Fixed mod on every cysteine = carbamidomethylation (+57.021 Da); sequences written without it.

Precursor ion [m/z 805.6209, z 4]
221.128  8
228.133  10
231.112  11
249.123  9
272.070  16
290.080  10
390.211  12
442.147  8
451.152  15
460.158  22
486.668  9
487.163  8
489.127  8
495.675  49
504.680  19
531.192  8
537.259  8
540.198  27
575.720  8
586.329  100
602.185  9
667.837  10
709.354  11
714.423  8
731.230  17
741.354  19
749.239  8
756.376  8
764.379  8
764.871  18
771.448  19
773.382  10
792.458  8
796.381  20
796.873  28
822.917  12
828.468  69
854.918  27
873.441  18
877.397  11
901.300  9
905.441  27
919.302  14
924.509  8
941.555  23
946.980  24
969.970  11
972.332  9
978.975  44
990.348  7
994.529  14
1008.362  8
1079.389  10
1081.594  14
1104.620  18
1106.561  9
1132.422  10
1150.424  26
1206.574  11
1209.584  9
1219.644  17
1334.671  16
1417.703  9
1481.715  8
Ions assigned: 390.211 [y3 +QSR], 586.329 [y5 +PV], 714.423 [y6 +K], 771.448 [y7 +G], 828.468 [y8 +G], 941.555 [y9 +L], 1104.620 [y10 +Y], 1219.644 [y11 +D], 1334.671 [y12 +D], 667.837 [y12++], 1481.715 [y13 +M(+15.99)], 741.354 [y13++], 537.259 [y14+++ +Q], 854.918 [y15++ +V], 905.441 [y16++ +T], 978.975 [y17++ +F], 1106.561 [y20++ +AAI], 290.080 [b2 +EC], 749.239 [b6], 1008.362 [b9 +STA], 1079.389 [b10 +A], 1150.424 [b11 +A], 1417.703 [y13-CH4SO], 709.354 [y13-CH4SO++], 796.381 [y14-H2O++], 796.873 [y14-NH3++], 822.917 [y15-CH4SO++], 873.441 [y16-CH4SO++], 946.980 [y17-CH4SO++], 969.970 [y17-H2O++], 272.070 [b2-H2O], 487.163 [b4-H2O], 602.185 [b5-H2O], 731.230 [b6-H2O], 919.302 [b8-H2O], 990.348 [b9-H2O], 1132.422 [b11-H2O], 221.128 [int(FT-CO)], 228.133 [int(VQ)], 231.112 [int(FT-H2O)], 249.123 [int(FT)]
Possible identities: {"ECSQDESTAAAIFTVQM(+15.99)DDYLGGKPVQSR": "almost certain"}
Mods: oxidation on M17 | Formula: C134H211N37O51S2 | Monoisotopic mass: 3218.4496 Da | Mass error: +1.5 ppm | Explained intensity: 71% | Protein: Scinderin (Scin, Q60604) | Position in protein: 69-97

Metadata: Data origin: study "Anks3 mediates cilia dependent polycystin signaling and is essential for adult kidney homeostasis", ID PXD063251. The sample was obtained from Mus musculus. Recorded for this sample: strain: Pkd1 flox/flox; Pax8rtTA; TetOCre; material: primary kidney cell culture; extract: anti-Anks3 immunoprecipitate, 75 kDa gel band. The protease used was trypsin. The mass spectrometer used for acquisition was Q Exactive Plus.